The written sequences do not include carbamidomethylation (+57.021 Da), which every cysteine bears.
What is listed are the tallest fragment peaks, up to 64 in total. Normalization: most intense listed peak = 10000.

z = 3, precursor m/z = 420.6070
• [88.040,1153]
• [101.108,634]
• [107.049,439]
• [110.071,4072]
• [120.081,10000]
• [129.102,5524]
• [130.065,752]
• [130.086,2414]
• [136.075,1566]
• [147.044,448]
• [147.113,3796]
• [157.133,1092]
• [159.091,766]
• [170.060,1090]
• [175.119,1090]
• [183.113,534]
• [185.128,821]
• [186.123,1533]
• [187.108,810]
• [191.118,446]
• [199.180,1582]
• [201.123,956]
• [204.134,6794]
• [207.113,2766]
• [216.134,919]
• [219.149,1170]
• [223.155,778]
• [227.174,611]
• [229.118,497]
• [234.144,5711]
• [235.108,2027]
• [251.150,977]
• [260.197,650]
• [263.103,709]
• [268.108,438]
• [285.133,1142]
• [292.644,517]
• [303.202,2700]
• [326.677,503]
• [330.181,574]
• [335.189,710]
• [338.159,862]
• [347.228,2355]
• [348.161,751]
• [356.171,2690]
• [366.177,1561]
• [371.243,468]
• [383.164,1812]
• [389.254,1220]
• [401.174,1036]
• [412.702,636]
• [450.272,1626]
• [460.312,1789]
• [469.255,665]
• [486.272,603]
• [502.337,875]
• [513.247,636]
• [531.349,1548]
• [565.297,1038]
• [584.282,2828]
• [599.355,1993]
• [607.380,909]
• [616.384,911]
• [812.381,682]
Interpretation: KFLLNLAIISK 0.99
Formula: C61H106N14O14
Theoretical neutral mass: 1258.8013 Da
Mass error: -1.7 ppm
Backbone bonds with an ion: 8 of 10
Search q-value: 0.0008
Species: Mus musculus
Observed mass: 1258.799 Da
Stretches of unproven order: K1-L3
Peak labels:
* 147.113 = y1
* 234.144 = y2
* 347.228 = y3
* 460.312 = y4
* 531.349 = y5
* 389.254 = b3
* 502.337 = b4
* 616.384 = b5
* 129.102 = y1-H2O
* 130.086 = y1-NH3
* 216.134 = y2-H2O
* 371.243 = b3-H2O
* 186.123 = b3-H2O 2+
* 599.355 = b5-NH3
* 101.108 = a1
* 120.081 = imm(F)

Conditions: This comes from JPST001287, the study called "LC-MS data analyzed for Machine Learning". Organism(s): Mus musculus. Recorded for this sample: strain: C57BL/6; material: liver; health: healthy adult male; extract: tryptic and Lys-C peptides. The peptides result from digestion with trypsin. Run on Q Exactive.